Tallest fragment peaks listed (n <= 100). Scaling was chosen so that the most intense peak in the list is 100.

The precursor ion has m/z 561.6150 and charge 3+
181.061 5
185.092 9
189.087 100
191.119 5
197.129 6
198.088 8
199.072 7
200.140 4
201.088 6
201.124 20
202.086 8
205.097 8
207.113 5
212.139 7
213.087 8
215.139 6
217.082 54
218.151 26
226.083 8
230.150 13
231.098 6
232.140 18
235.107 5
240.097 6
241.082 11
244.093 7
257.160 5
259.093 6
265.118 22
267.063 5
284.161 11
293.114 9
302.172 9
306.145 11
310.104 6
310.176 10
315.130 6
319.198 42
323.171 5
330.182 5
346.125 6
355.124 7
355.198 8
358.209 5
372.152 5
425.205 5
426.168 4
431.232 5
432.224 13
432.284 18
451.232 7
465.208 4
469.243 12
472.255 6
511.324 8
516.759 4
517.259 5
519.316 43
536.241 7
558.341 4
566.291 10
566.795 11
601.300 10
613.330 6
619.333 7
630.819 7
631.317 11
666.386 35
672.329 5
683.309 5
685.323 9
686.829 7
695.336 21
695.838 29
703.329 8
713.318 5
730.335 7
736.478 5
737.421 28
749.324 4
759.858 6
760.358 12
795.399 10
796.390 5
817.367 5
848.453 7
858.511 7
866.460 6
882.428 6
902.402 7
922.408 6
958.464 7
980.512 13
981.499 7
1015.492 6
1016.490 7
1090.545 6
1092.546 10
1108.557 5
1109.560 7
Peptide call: SEETKQNEAFSLTAK, probability 0.99
Calculated monoisotopic mass: 1681.8159 Da | Error: +4.3 ppm | Intensity explained: 56% | Cleavages seen: 11 of 14 | Precursor neutral mass: 1681.823 Da | Stretches of unproven order: S1-E2, T4-K5, A14-K15
Fragment ions: 189.09 (a2), 197.13 (internal LT-H2O), 199.07 (b2-H2O), 200.14 (y2-H2O), 201.09 (internal EA), 201.12 (y2-NH3), 207.11 (internal FS-CO), 212.14 (internal TK-H2O), 213.09 (internal ET-H2O), 215.14 (internal LT), 217.08 (b2), 218.15 (y2), 226.08 (internal NE-H2O), 230.15 (internal TK), 231.10 (internal ET), 235.11 (internal FS), 241.08 (internal EE-H2O), 244.09 (internal NE), 257.16 (internal KQ), 259.09 (internal EE), 302.17 (y3-NH3), 306.15 (internal AFS), 315.13 (internal NEA), 319.20 (y3), 346.13 (b3), 358.21 (internal TKQ), 372.15 (internal QNE), 432.28 (y4), 472.26 (internal TKQN), 519.32 (y5), 666.39 (y6), 685.32 (b6-H2O), 703.33 (b6), 737.42 (y7), 759.86 (b14-H2O 2+), 760.36 (b14-NH3 2+), 817.37 (b7), 848.45 (y8-H2O), 866.46 (y8), 980.51 (y9), 1090.55 (y10-H2O), 1108.56 (y10)

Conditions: Digestion: trypsin. MS instrument: Q Exactive | fragmentation: HCD.